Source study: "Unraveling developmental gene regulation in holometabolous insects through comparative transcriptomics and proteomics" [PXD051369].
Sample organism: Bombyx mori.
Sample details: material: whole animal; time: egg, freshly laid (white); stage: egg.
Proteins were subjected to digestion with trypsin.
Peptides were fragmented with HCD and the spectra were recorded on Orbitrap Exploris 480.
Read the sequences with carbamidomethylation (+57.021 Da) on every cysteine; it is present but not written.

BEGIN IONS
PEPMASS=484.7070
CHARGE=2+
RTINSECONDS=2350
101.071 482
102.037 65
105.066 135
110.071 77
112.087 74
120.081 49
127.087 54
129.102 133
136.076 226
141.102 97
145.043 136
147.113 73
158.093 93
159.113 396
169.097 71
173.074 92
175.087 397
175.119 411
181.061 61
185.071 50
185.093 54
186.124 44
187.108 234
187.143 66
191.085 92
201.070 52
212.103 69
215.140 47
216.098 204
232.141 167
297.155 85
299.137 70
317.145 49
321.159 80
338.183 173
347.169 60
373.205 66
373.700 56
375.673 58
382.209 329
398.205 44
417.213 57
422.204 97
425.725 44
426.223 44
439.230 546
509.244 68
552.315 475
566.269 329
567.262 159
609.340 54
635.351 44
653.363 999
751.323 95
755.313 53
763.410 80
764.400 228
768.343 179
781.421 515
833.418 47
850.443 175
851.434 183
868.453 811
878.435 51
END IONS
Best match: MS[Dehydrated]W[Oxidation]GYNGR
ID confidence: 40%
Fragment ions:
mz,ion
112.087,imm. R-NH3
136.076,imm. Y
158.093,y1-NH3
173.074,a2
175.119,y1
201.070,b2
232.141,y2
509.244,y4
566.269,y5
751.323,y6-NH3
768.343,y6